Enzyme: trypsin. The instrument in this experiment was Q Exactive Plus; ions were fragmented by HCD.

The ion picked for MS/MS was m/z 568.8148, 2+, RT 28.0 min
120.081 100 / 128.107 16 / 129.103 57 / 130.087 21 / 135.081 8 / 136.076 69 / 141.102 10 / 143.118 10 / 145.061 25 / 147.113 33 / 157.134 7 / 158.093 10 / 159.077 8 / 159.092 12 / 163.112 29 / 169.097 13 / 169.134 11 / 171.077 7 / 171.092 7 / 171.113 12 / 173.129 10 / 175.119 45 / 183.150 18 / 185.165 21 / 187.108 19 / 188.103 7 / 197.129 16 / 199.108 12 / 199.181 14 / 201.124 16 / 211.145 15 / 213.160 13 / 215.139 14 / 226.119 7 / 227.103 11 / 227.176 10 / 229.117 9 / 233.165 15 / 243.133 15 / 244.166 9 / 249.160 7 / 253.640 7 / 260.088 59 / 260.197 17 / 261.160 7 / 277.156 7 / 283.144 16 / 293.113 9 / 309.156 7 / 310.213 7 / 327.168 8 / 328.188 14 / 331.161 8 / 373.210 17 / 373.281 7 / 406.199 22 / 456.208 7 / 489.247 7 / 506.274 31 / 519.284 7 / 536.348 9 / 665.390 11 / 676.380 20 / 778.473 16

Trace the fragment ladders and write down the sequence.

The precursor at m/z 568.8148, charge 2+, has a neutral mass of 1135.615 Da.

y ions read from the C-terminal end; the starting point is water plus a proton (19.018):
y1 147.113: +128.095 = K
y2 260.197: +113.084 = L/I
y3 373.281: +113.084 = L/I
y4 536.348: +163.067 = Y
y5 665.390: +129.042 = E
y6 778.473: +113.083 = L/I
The last y ion falls 358.15 short of MH+, which corresponds to an unread stretch

The b series goes from the N-terminus, and its starting value is a proton (1.007):
b2 145.061: +144.054 = possibly G + S
b3 260.088: +115.027 = D

Between the cleavages of b 260.088 and y 778.473, by the precursor mass: 99.07 = V

Putting the steps together: {144.054}DVLEYLLK. This is not a full sequence. L is written for L/I.

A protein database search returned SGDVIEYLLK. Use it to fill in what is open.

144.054: SG, 144.053 by calculation
Peptide mass: 1135.612 Da (calculated).

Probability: 0.99
Peaks accounted for: 129.103 is y_1-H2O+, 130.087 is y_1-NH3+, 136.076 is imm Y, 145.061 is b_2+, 147.113 is y_1+, 260.088 is b_3+, 260.197 is y_2+, 328.188 is int DVI, 373.281 is y_3+, 406.199 is int IEY, 519.284 is int IEYL, 536.348 is y_4+, 665.390 is y_5+, 778.473 is y_6+